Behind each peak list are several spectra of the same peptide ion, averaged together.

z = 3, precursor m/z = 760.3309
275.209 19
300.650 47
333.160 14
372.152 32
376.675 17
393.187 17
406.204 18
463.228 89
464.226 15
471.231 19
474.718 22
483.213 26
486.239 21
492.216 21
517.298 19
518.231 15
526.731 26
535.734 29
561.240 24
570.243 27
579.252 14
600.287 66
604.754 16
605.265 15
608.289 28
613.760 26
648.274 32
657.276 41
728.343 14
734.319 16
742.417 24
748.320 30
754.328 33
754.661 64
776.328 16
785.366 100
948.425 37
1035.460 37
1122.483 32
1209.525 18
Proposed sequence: RGEQHGSSSGSSSSYGQHGSGSR
Probability: 0.99
Mods: none
Chemical formula: C87H135N35O38
Cleavages seen: 14 of 22
Source protein: Hornerin (HRNR, Q86YZ3)
Taxon: Homo sapiens
Interpreted peaks:
300.650	y6(2+)
333.160	b6(2+)
376.675	b7(2+)
393.187	y8(2+)
406.204	y4
463.228	y5
464.226	y5 13C
471.231	b4
474.718	y9(2+)
483.213	b10-18(2+)
492.216	b10(2+)
518.231	y10(2+)
526.731	b11-18(2+)
535.734	b11(2+)
570.243	b12-18(2+)
579.252	b12(2+)
600.287	y6
605.265	y12(2+)
608.289	b5
613.760	b13-18(2+)
657.276	b14-18(2+)
728.343	y7
754.328	precursor-18(3+)
754.661	precursor-17(3+)
776.328	b16(2+)
785.366	y8
948.425	y9
1035.460	y10
1122.483	y11
1209.525	y12

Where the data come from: Derived from Homo sapiens. Method used for fragmentation: HCD.